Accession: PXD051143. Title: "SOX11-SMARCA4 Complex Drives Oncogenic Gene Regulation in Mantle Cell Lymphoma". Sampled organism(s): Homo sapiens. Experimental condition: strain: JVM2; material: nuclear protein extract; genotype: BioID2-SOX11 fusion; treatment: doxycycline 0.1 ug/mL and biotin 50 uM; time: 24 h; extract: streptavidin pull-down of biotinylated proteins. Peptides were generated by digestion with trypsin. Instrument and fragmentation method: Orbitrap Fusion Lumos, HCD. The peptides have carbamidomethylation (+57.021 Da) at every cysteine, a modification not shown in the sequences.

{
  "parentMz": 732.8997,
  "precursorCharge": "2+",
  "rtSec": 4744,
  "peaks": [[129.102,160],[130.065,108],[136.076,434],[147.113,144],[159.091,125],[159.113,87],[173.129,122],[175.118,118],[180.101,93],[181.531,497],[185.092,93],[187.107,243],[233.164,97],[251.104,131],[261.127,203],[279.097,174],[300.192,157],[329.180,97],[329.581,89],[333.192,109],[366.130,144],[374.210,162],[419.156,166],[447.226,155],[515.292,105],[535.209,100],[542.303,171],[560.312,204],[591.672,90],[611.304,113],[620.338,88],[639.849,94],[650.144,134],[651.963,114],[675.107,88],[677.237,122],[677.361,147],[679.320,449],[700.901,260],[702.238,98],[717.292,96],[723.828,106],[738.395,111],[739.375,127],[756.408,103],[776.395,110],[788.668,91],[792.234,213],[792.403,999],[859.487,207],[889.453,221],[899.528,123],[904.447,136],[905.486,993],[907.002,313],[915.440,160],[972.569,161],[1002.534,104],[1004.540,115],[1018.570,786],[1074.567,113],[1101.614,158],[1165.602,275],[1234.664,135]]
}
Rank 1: SVLM[Oxidation]LIICSSAVR
Estimated confidence: very strong
Close rivals: n/a
Molecular formula: C62H113N17O19S2; Mass error: +0.6 ppm; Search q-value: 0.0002; Organism: Homo sapiens; Residues the ladder does not order: S1-V2, C8-V12
Annotated peaks: y1 175.118; y6 679.320; y7 792.403; y8 905.486; y9 1018.570; y10 1165.602; y11^2 639.849; b2 187.107; b3 300.192; b4 447.226; b5 560.312; y10-CH4SO 1101.614; b5-H2O 542.303; a2 159.113; prec-CH4SO^2 700.901; int. LM[Oxidation]L 374.210